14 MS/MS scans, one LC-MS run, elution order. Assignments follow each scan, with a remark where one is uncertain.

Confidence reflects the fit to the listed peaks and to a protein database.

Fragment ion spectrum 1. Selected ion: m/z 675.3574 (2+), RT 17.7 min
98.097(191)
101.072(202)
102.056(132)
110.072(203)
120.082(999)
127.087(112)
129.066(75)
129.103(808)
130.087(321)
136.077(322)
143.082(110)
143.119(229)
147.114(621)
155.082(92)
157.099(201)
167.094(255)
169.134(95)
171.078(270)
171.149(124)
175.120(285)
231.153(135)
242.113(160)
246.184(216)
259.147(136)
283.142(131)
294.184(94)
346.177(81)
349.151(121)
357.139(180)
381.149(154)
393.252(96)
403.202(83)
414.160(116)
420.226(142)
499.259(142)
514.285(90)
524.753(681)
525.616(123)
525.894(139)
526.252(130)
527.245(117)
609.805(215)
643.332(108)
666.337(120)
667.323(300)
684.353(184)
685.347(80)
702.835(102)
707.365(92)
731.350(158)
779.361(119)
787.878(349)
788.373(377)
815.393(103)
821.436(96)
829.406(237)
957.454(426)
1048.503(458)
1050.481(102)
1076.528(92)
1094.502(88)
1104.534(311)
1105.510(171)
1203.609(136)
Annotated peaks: 147.114 (y1), 246.184 (y2), 393.252 (y3), 707.365 (y6), 1094.502 (y9), 514.285 (b4), 643.332 (b5), 829.406 (b7), 957.454 (b8), 1104.534 (b9), 1203.609 (b10), 129.103 (y1-H2O), 130.087 (y1-NH3), 1076.528 (a9), 666.337 (precursor-H2O 2+), 101.072 (imm(Q)), 102.056 (imm(E)), 120.082 (imm(F))
Match: K(+14.02)LEEEGEQFVK
Assignment confidence: 85%
Could also be: other, probability 15%

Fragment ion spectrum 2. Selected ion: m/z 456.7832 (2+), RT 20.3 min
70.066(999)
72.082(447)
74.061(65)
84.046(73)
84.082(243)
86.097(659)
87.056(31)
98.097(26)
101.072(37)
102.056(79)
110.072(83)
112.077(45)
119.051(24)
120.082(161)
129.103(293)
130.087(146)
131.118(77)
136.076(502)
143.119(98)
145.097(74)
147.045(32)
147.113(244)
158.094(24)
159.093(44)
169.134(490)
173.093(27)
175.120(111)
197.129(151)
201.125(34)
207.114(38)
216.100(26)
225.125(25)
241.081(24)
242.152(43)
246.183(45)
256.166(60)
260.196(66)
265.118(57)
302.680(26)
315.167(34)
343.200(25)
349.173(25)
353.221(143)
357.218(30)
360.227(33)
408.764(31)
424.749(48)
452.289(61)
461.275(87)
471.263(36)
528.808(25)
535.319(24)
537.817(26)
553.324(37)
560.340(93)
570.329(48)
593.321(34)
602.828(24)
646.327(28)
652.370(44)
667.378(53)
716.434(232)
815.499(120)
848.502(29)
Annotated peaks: 147.113 (y1), 246.183 (y2), 256.166 (b2), 357.218 (b3), 471.263 (b4), 570.329 (b5), 667.378 (b6), 129.103 (y1-H2O), 130.087 (y1-NH3), 315.167 (TNV internal), 70.066 (imm(P)), 72.082 (imm(V)), 74.061 (imm(T)), 84.082 (imm(K-NH3)), 87.056 (imm(N))
Match: (+27.99)-VKTNVPVK
Assignment confidence: 65%
Could also be: other, probability 35%

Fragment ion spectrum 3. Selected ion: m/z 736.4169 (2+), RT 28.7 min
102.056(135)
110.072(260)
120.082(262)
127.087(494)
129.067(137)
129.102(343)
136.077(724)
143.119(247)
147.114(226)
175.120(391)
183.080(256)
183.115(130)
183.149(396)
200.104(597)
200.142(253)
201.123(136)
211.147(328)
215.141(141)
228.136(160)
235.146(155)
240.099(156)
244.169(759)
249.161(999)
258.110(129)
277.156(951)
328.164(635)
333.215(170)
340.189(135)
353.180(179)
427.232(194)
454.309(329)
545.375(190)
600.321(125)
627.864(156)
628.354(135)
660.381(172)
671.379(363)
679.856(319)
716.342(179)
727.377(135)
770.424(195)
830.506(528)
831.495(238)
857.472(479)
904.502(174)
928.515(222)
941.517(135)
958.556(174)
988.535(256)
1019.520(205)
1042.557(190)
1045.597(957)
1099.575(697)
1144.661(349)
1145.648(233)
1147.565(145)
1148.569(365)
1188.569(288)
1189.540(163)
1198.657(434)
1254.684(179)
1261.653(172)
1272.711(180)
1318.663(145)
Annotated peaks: none
Match: no peptide assigned

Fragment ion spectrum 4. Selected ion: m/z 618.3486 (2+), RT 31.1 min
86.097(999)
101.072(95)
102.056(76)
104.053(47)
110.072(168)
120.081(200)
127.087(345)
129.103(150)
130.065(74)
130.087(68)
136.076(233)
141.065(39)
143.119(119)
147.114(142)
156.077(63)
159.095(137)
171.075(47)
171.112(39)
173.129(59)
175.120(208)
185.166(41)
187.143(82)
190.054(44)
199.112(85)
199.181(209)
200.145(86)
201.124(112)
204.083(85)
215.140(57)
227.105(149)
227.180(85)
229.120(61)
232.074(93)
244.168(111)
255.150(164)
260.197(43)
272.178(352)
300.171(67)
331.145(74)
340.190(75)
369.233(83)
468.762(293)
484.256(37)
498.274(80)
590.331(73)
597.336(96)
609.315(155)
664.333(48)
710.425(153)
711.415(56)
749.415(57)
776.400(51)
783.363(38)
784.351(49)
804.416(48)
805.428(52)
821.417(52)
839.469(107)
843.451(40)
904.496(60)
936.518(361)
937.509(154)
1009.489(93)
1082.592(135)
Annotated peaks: 147.114 (y1), 498.274 (y4), 597.336 (y5), 710.425 (y6), 839.469 (y7), 936.518 (y8), 468.762 (y8 2+), 300.171 (b2), 129.103 (y1-H2O), 130.087 (y1-NH3), 201.124 (y2-NH3), 272.178 (a2), 369.233 (a3), 340.190 (LPE internal), 86.097 (imm(L/I)), 102.056 (imm(E)), 110.072 (imm(H)), 159.095 (imm(W))
Match: WLPELVE(+14.02)HAK
Assignment confidence: 70%
Could also be: other, probability 30%

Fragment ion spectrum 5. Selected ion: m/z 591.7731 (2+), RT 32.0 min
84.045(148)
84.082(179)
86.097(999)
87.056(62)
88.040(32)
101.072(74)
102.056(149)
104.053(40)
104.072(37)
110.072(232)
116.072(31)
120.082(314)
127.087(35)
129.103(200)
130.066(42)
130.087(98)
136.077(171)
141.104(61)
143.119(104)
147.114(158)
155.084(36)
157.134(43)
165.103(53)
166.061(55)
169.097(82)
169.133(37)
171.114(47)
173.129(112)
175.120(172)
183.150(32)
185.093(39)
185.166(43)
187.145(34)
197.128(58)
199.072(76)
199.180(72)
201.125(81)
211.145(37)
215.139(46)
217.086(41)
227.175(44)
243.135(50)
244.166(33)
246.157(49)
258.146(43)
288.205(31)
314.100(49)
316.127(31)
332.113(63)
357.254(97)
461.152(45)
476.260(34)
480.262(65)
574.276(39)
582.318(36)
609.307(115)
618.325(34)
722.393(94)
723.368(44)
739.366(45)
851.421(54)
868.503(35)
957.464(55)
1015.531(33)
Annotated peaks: 175.120 (y1), 480.262 (y4), 609.307 (y5), 722.393 (y6), 851.421 (y7), 332.113 (b3), 461.152 (b4), 314.100 (b3-H2O), 88.040 (a1), 84.045 (imm(E-H2O)), 86.097 (imm(L/I)), 102.056 (imm(E)), 120.082 (imm(F))
Match: (+27.99)-SSEEIESAFR
Assignment confidence: 70%
Could also be: other, probability 30%

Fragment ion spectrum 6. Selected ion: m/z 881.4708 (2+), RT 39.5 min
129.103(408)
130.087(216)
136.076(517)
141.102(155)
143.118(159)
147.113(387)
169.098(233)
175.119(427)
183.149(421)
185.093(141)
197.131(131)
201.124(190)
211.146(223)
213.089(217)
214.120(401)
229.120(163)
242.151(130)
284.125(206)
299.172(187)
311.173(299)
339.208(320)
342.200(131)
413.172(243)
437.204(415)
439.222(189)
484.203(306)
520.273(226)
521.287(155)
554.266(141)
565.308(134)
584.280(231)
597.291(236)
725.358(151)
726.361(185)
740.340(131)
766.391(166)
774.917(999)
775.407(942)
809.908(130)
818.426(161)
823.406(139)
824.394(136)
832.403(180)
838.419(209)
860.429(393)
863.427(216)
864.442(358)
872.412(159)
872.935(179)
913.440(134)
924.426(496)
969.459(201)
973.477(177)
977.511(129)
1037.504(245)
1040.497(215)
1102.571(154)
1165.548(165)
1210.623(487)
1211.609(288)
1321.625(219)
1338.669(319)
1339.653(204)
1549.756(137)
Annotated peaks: 147.113 (y1), 439.222 (y3), 740.340 (y5), 969.459 (y7), 1040.497 (y8), 1210.623 (y10), 1338.669 (y11), 774.917 (y13 2+), 214.120 (b2), 311.173 (b3), 129.103 (y1-H2O), 130.087 (y1-NH3), 864.442 (y6-H2O), 597.291 (y10-NH3 2+), 1321.625 (y11-NH3), 766.391 (y13-NH3 2+), 823.406 (y14-NH3 2+), 872.935 (precursor-NH3 2+), 242.151 (GLA internal), 299.172 (IQG internal), 136.076 (imm(Y))
Match: VNPIQGLASK(+14.02)WDYEK
Assignment confidence: 85%
Could also be: other, probability 15%

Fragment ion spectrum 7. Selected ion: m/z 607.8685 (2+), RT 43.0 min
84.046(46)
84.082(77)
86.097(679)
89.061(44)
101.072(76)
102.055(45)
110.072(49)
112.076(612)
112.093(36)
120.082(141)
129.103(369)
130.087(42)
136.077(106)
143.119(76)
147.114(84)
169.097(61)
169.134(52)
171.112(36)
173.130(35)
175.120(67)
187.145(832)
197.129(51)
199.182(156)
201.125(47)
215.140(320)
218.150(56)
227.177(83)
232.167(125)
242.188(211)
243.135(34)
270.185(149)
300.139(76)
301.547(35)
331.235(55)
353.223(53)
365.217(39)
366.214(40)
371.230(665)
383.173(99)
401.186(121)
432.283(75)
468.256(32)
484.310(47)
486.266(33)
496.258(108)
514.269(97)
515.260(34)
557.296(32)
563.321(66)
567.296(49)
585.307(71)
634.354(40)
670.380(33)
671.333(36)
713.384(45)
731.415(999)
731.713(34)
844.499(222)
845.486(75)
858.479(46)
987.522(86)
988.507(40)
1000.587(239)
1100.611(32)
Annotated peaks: 147.114 (y1), 218.150 (y2), 331.235 (y3), 432.283 (y4), 563.321 (y5), 634.354 (y6), 731.415 (y7), 366.214 (y7 2+), 844.499 (y8), 1000.587 (y9), 215.140 (b2), 371.230 (b3), 484.310 (b4), 129.103 (y1-H2O), 130.087 (y1-NH3), 201.125 (y2-NH3), 197.129 (b2-H2O), 353.223 (b3-H2O), 187.145 (a2), 169.097 (PA internal), 300.139 (PAM internal), 401.186 (PAMT internal), 514.269 (PAMTI internal), 585.307 (PAMTIA internal), 84.082 (imm(K-NH3)), 86.097 (imm(L/I))
Match: TLK(+27.99)IPAMTIAK
Assignment confidence: 90%
Could also be: none

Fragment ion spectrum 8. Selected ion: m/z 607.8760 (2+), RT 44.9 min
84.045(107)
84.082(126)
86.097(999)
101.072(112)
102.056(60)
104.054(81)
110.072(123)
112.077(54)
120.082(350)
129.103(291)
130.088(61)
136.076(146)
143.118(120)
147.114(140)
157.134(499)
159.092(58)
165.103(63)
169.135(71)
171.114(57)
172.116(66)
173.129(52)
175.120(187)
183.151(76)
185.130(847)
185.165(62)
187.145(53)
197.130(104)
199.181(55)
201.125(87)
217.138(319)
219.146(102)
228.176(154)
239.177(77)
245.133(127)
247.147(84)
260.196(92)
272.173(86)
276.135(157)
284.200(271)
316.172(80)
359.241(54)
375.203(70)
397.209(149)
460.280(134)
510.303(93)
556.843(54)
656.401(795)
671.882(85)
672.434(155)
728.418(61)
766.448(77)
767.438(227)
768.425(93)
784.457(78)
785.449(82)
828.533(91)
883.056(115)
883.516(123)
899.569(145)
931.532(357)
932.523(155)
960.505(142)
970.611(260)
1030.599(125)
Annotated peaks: 175.120 (y1), 359.241 (y3), 672.434 (y6), 828.533 (y7), 899.569 (y8), 970.611 (y9), 245.133 (b2), 316.172 (b3), 217.138 (a2), 284.200 (VLA internal), 86.097 (imm(L/I)), 104.054 (imm(M))
Match: MLAAK(+27.99)TVLAIR
Assignment confidence: 65%
Could also be: other, probability 35%

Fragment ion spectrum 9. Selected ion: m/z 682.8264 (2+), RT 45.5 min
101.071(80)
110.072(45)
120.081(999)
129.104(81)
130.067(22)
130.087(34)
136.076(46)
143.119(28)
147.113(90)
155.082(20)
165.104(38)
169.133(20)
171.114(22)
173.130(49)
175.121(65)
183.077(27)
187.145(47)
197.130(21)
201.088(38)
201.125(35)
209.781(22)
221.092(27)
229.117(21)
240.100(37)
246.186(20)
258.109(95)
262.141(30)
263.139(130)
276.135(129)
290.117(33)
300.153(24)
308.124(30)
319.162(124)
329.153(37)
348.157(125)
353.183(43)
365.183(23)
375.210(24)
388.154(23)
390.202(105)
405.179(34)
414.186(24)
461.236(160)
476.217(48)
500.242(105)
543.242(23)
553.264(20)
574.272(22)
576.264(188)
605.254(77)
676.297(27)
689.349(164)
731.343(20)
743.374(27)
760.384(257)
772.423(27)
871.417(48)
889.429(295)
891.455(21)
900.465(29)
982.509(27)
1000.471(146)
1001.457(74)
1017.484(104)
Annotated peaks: 147.113 (y1), 262.141 (y2), 319.162 (y3), 390.202 (y4), 461.236 (y5), 576.264 (y6), 689.349 (y7), 760.384 (y8), 889.429 (y9), 1017.484 (y10), 201.088 (b2), 348.157 (b3), 476.217 (b4), 605.254 (b5), 676.297 (b6), 129.104 (y1-H2O), 130.087 (y1-NH3), 871.417 (y9-H2O), 1000.471 (y10-NH3), 500.242 (y10-H2O 2+), 574.272 (y11-NH3 2+), 183.077 (b2-H2O), 201.125 (LD-CO internal), 229.117 (LD internal), 240.100 (QE-H2O internal), 258.109 (QE internal), 276.135 (FQ internal), 405.179 (FQE internal), 101.071 (imm(Q)), 120.081 (imm(F))
Match: (+27.99)-TAFQEALDAAGDK
Assignment confidence: 90%
Could also be: none

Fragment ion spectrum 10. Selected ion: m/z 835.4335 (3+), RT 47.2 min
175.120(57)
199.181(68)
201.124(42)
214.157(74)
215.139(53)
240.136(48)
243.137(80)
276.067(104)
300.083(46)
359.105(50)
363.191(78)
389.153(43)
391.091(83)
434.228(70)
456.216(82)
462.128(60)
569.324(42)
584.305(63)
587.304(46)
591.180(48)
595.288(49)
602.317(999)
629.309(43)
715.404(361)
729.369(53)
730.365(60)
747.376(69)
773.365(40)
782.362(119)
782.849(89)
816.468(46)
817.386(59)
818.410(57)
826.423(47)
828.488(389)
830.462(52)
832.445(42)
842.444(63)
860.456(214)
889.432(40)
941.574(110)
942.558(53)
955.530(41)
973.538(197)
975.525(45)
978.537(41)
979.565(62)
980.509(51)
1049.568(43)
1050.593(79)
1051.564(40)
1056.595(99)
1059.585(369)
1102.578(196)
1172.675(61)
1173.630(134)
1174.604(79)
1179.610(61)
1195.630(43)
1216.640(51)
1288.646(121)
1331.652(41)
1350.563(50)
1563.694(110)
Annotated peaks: 363.191 (y3), 434.228 (y4), 602.317 (y6), 715.404 (y7), 828.488 (y8), 941.574 (y9), 1056.595 (y10), 1216.640 (y11), 1331.652 (y12), 214.157 (b2), 747.376 (b7), 860.456 (b8), 973.538 (b9), 1102.578 (b10), 1173.630 (b11), 587.304 (b11 2+), 1288.646 (b12), 1563.694 (b14), 782.362 (b14 2+), 1179.610 (b22 2+), 584.305 (y6-H2O), 729.369 (b7-H2O), 842.444 (b8-H2O), 955.530 (b9-H2O), 773.365 (b14-H2O 2+), 201.124 (SI internal), 215.139 (LE-CO internal), 240.136 (PAA internal), 243.137 (LE internal), 276.067 (DC(+57.02) internal), 389.153 (C(+57.02)DI internal), 462.128 (ADC(+57.02)D internal)
Match: AK(+14.02)PYEGSILEADC(+57.02)DILIPAASEK
Assignment confidence: 85%
Could also be: other, probability 15%

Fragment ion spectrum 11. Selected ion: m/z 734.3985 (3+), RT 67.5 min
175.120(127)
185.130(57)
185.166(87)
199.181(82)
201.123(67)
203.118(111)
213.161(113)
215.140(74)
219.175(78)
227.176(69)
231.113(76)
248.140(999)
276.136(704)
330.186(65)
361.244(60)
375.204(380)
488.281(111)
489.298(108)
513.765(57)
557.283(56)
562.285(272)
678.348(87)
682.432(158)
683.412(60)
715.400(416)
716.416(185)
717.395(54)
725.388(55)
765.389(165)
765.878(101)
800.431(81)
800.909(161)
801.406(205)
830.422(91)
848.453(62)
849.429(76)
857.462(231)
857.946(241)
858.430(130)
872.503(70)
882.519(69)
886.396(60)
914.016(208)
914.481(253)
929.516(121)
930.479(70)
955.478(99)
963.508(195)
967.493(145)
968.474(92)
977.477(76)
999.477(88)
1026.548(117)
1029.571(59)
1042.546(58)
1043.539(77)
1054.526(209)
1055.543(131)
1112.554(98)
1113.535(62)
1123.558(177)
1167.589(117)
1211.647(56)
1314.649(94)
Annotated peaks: 361.244 (y3), 489.298 (y4), 715.400 (y6), 830.422 (y7), 967.493 (y8), 1054.526 (y9), 1167.589 (y10), 1314.649 (y11), 765.389 (y13 2+), 800.909 (y14 2+), 963.508 (y17 2+), 276.136 (b2), 375.204 (b3), 488.281 (b4), 848.453 (y15-H2O 2+), 248.140 (a2), 185.130 (LA internal), 185.166 (VI-CO internal), 199.181 (IL-CO internal), 201.123 (LS internal), 213.161 (VI internal), 215.140 (LT internal), 227.176 (IL internal), 801.406 (y14 2+ isotope)
Match: (+57.02)-AFVILASQFLSHDPEQLTK
Assignment confidence: 70%
Could also be: other, probability 30%

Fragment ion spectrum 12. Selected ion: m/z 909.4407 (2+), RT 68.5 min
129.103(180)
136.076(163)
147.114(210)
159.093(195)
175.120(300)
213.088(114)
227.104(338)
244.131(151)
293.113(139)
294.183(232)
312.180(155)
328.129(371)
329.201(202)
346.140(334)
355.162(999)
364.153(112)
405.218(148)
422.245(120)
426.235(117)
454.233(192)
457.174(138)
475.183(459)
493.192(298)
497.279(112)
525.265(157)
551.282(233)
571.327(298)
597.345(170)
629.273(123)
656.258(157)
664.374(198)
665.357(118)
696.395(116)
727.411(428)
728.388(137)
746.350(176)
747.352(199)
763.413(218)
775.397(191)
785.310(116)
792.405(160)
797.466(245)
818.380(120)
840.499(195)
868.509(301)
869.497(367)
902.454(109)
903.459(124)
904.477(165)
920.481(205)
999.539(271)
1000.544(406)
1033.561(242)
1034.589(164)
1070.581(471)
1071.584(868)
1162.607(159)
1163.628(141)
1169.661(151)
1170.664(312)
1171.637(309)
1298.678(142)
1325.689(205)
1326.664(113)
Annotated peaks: 147.114 (y1), 294.183 (y2), 422.245 (y3), 551.282 (y4), 664.374 (y5), 920.481 (y7), 1033.561 (y8), 1162.607 (y9), 1325.689 (y10), 364.153 (b3), 493.192 (b4), 656.258 (b5), 785.310 (b6), 129.103 (y1-H2O), 405.218 (y3-NH3), 775.397 (y6-NH3), 903.459 (y7-NH3), 346.140 (b3-H2O), 475.183 (b4-H2O), 136.076 (imm(Y))
Match: (+27.99)-FSTEYELQQLEQFK
Assignment confidence: 85%
Could also be: other, probability 15%

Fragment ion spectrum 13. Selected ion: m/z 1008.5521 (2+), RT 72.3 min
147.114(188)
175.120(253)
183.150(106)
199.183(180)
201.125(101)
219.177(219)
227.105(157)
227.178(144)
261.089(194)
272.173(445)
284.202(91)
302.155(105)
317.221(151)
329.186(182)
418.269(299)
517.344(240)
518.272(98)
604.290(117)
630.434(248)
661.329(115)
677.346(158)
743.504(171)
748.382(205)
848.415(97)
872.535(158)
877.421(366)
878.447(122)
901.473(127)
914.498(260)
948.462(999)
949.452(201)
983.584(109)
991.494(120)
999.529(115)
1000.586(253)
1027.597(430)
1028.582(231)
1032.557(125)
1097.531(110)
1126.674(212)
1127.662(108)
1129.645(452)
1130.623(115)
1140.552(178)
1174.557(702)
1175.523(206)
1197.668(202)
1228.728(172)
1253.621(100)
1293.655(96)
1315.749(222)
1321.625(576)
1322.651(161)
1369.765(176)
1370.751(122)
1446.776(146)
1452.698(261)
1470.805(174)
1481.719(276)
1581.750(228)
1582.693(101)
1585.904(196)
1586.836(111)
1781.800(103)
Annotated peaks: 175.120 (y1), 914.498 (y8), 1027.597 (y9), 1126.674 (y10), 1369.765 (y13), 1470.805 (y14), 227.178 (b2), 284.202 (b3), 199.183 (a2), 999.529 (precursor-H2O 2+)
Match: ILGFDTGDAVLNEAAQILR
Assignment confidence: 90%
Could also be: none

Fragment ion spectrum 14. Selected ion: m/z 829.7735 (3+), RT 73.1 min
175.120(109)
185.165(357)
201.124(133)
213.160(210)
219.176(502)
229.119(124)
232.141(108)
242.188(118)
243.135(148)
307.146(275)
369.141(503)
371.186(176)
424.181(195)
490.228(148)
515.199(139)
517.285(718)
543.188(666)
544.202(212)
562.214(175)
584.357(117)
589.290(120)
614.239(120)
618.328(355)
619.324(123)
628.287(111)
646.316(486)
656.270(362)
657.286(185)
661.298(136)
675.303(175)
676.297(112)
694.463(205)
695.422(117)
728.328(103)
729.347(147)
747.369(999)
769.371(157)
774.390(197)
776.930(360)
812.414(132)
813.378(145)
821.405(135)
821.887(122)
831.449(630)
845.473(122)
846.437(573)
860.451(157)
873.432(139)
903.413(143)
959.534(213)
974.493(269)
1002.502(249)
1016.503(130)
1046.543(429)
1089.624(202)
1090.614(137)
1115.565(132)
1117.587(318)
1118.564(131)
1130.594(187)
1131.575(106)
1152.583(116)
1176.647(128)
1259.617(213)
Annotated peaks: 307.146 (y2), 517.285 (y4), 618.328 (y5), 747.369 (y6), 860.451 (y7), 974.493 (y8), 1130.594 (y9), 1259.617 (y10), 213.160 (b2), 675.303 (b6), 873.432 (b8), 1115.565 (b10), 729.347 (y6-H2O), 657.286 (b6-H2O), 185.165 (a2)
Match: LVSDEMVVELIEK(+27.99)NLETPLC(+57.02)K
Assignment confidence: 90%
Could also be: none

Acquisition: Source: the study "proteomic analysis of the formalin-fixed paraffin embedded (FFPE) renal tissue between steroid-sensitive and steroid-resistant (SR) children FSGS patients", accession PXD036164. The sample material stems from Homo sapiens. The sample: material: kidney biopsy, formalin-fixed paraffin-embedded; clinical group: focal segmental glomerulosclerosis (children). Enzymatic digestion was performed using trypsin. Fragmentation by HCD; spectra measured on Q Exactive HF.